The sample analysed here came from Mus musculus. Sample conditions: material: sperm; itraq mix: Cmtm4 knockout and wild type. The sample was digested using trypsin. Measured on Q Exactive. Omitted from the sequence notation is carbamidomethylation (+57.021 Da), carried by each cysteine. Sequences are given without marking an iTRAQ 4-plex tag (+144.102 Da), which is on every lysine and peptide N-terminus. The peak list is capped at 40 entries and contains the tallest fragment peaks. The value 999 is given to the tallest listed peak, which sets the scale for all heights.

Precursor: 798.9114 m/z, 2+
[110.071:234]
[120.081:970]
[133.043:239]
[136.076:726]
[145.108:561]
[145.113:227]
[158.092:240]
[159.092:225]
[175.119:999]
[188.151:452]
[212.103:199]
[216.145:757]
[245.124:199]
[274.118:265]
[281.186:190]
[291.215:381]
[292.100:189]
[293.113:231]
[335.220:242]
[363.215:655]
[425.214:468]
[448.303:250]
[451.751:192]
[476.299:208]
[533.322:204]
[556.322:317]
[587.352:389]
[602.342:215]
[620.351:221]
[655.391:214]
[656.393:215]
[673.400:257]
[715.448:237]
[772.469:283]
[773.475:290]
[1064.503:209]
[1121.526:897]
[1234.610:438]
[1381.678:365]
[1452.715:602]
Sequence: AFLGSFLYEYSR (confident, 99%)
Error: -1.5 ppm
Share of listed intensity explained: 65%
From protein: Albumin (ALB, P02769)
Protein positions: 348-359
Organism: Bos taurus
Measured neutral mass: 1595.808 Da
Specificity: one end was not made by the enzyme
Order not fixed by the main ion series: F6-E9, Y10-S11
Peak annotations:
* 175.119 = y1+
* 425.214 = y3+
* 1064.503 = y8+
* 1121.526 = y9+
* 1234.610 = y10+
* 1381.678 = y11+
* 216.145 = b1+
* 363.215 = b2+
* 476.299 = b3+
* 533.322 = b4+
* 620.351 = b5+
* 158.092 = y1-NH3+
* 245.124 = y2-NH3+
* 602.342 = b5-H2O+
* 188.151 = a1+
* 335.220 = a2+
* 448.303 = a3+
* 293.113 = int YE
* 120.081 = Imm-F
* 136.076 = Imm-Y
* 145.108 = whole tag